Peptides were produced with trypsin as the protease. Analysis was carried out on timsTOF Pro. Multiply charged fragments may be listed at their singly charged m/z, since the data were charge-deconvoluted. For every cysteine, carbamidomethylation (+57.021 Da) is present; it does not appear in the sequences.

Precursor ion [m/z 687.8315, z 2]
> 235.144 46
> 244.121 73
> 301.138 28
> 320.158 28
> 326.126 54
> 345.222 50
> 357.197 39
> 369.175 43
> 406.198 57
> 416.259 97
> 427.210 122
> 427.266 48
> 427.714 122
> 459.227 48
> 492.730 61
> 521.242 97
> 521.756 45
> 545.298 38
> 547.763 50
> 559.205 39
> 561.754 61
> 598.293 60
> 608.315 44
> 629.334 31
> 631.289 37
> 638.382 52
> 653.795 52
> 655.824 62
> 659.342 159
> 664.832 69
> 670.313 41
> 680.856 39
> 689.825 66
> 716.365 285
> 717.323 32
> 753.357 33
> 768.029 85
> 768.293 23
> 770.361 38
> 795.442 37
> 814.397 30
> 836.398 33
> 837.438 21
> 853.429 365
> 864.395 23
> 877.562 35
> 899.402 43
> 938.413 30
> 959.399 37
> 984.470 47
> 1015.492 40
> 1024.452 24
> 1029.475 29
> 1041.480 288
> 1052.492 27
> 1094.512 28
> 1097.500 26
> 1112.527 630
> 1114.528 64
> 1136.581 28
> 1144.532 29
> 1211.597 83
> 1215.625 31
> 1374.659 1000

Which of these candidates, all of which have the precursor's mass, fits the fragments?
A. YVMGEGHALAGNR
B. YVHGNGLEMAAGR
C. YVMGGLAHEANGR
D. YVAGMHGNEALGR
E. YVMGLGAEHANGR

Best fit: D
Counting the matched b and y ions gives 3 for A, 2 for B, 3 for C, 14 for D and 4 for E.

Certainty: very high
Annotated peaks: a2+ 235.144, internal GMH 326.126, y3+ 345.222, y4+ 416.259, y8++ 427.210, y8++ M+1 427.714, y9++ 492.730, y10++ 521.242, y5+ 545.298, y11-H2O++ 547.763, y6+ 659.342, y7+ 716.365, y8-NH3+ 836.398, y8+ 853.429, b9+ 959.399, y9+ 984.470, y10-NH3+ 1024.452, y10+ 1041.480, y11-H2O+ 1094.512, y11+ 1112.527, y12+ 1211.597